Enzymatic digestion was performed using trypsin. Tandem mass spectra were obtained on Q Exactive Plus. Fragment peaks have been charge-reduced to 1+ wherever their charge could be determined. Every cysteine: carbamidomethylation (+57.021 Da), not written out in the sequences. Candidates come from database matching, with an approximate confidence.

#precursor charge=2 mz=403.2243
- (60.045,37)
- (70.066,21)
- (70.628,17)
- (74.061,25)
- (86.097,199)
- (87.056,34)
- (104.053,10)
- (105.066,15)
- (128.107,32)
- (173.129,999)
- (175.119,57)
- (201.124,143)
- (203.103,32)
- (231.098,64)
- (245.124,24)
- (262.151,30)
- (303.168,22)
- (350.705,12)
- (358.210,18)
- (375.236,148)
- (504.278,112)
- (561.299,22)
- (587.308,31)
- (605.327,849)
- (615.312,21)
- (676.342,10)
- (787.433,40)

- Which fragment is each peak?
  175.119 = y1, 262.151 = y2, 375.236 = y3, 504.278 = y4, 605.327 = y5, 303.168 = y5²⁺, 201.124 = b2, 245.124 = y2-NH3, 358.210 = y3-NH3, 350.705 = y6-H2O²⁺, 60.045 = a1, 173.129 = a2, 203.103 = int. TE-CO, 231.098 = int. TE, 74.061 = imm T, 86.097 = imm L/I

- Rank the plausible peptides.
  SITELSR
Assignment confidence: near certain, 99%
Other candidates: -

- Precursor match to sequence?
  The m/z should be 403.2243 in theory, so the error is -0.1 ppm.

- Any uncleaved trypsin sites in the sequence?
  Missed sites: 0.

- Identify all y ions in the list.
  y1, y2, y3, y4 and y5.

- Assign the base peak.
  The ion a2 accounts for m/z 173.129: the first 2 residues (SI), charge 1+, minus CO.